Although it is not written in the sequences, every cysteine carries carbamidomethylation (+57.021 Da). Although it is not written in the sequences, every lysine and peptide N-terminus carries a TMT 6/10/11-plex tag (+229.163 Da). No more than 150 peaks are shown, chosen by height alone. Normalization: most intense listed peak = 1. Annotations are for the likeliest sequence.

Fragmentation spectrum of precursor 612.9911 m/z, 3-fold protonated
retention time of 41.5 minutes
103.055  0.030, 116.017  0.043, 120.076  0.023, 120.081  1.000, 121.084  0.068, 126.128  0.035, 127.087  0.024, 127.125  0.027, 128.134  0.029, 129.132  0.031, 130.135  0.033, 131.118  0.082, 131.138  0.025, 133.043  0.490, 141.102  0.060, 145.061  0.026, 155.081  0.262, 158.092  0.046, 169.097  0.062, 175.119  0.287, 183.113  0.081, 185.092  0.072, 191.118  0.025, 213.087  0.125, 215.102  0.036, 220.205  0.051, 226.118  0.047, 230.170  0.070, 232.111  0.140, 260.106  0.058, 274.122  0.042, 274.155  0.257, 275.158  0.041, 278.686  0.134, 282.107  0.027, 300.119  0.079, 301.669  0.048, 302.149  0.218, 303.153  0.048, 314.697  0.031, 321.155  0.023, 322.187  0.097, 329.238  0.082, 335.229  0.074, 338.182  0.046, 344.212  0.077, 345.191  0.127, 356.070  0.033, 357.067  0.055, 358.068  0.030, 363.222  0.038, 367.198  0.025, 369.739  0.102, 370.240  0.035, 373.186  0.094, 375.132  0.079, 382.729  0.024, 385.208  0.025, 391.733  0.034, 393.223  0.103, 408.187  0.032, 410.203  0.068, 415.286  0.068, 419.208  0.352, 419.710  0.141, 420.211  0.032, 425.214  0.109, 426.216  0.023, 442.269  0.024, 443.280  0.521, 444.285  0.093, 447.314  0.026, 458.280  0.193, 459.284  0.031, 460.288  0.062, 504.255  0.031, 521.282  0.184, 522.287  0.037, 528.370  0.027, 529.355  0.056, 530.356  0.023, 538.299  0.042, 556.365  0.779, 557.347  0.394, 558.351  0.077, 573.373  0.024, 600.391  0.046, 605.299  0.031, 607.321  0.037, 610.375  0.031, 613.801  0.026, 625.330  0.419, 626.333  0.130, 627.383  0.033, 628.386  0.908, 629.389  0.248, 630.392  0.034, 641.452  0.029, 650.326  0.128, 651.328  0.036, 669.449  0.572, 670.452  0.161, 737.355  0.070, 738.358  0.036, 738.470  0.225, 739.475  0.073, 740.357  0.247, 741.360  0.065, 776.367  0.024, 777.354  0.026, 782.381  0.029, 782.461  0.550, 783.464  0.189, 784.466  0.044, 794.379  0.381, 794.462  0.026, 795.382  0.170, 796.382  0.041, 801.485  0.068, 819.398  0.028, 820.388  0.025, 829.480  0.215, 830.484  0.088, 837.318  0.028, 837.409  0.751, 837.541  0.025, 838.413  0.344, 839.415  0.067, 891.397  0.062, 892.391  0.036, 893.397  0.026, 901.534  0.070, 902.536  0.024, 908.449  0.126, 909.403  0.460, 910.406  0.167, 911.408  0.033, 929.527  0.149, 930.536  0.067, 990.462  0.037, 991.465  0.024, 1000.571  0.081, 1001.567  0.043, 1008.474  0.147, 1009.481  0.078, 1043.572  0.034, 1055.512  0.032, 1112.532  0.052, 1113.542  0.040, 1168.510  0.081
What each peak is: y(1) +R = 175.119, y(2) +Y = 338.182, y(3) +S = 425.214, y(4) +I = 538.299, y(5) +S = 625.330, y(6) +D = 740.357, y(7) +P = 837.409, y(7)²⁺ = 419.208, y(8) +A = 908.449, y(9) +F = 1055.512, y(10) +G = 1112.532, y(11)²⁺ +P = 605.299, b(1) +V = 329.238, b(2) +E = 458.280, b(3) +V = 557.347, b(4) +A = 628.386, b(6) +PG = 782.461, b(7) +F = 929.527, b(8) +A = 1000.571, y(1)-NH3 = 158.092, y(2)-NH3 = 321.155, y(3)-NH3 = 408.187, y(7)-H2O = 819.398, y(7)-NH3 = 820.388, y(7)-H2O²⁺ = 410.203, b(4)-H2O = 610.375, a(3) = 529.355, a(4) = 600.391, a(7) = 901.534, precursor-NH3³⁺ = 607.321, int(PG-CO) = 127.087, int(AP-CO) = 141.102, int(PG) = 155.081, int(AP) = 169.097, int(PD-CO) = 185.092, int(PD) = 213.087, int(APG) = 226.118, int(PDS-H2O) = 282.107, int(PDS) = 300.119, int(PGF) = 302.149, int(APGF) = 373.186, immonium F = 120.081, whole tag = 230.170, reporter ion = 126.128, reporter ion = 127.125, reporter ion = 128.134, reporter ion = 129.132, reporter ion = 130.135, reporter ion = 131.138, immonium F 13C = 121.084, int(PGF) 13C = 303.153, y(7)²⁺ 13C = 419.710, y(7)²⁺ 13C2 = 420.211, y(3) 13C = 426.216, b(2) 13C = 459.284, a(3) 13C = 530.356, b(3) 13C = 558.351, y(5) 13C = 626.333, b(4) 13C = 629.389, b(4) 13C2 = 630.392, y(6) 13C = 741.360, b(6) 13C = 783.464, b(6) 13C2 = 784.466, y(7) 13C = 838.413, y(7) 13C2 = 839.415, a(7) 13C = 902.536, b(7) 13C = 930.536, b(8) 13C = 1001.567, y(10) 13C = 1113.542
Top hit: VEVAPGFAPDSISYR (90%)
Modified residues: only the fixed ones; Molecular formula: C81[13C]4H130N19[15N]O25; Precursor mass error: -5.8 ppm; Cleavages seen: 14 of 14; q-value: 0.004; Observed mass: 1835.951 Da; Order not fixed by the main ion series: none

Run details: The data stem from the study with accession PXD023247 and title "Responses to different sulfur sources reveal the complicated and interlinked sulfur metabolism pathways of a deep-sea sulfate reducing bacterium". Organism: Oceanidesulfovibrio marinus. Sample details: run type: fraction series; strain: CS1; material: cells. The protease used was trypsin. Measured on Q Exactive Plus (HCD).